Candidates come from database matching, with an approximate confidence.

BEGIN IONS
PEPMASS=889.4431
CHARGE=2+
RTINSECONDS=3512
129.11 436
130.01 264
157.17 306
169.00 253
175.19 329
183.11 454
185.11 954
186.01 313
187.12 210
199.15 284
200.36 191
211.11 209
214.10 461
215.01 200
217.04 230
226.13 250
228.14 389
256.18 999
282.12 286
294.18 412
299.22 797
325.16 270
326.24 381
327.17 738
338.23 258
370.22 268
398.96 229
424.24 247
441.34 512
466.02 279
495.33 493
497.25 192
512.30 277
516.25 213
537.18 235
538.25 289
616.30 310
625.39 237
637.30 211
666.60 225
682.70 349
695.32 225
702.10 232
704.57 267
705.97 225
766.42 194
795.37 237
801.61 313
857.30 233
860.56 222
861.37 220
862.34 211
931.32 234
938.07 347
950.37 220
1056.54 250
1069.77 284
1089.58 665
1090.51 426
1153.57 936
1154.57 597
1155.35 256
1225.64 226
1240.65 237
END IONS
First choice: IAAALNAPGM(+15.99)TNVEDFK
Estimated confidence: 98%
Modified residues: oxidation on M10
Calculated mass: 1776.8716 Da
Precursor error: +0.0 ppm
Cleavages seen: 8 of 16
Labelled peaks: y1-H2O (129.11); a2 (157.17); b2 (185.11); a3 (228.14); b3 (256.18); y2 (294.18); a4 (299.22); b4 (327.17); y4 (538.25); b7 (625.39); y5 (637.30); y9 (1056.54); y10 (1153.57); y10 13C (1154.57); b13 (1240.65)

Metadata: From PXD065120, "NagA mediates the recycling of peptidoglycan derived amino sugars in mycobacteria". Sample source (organism): Mycolicibacterium smegmatis. Experimental condition: material: whole cells; medium: Middlebrook 7H9; time: mid-exponential phase (OD600 0.8); genotype: nagA deletion mutant. The protease here was trypsin. Instrument used: Orbitrap Fusion. Expect fragment mass errors of up to 0.5 m/z.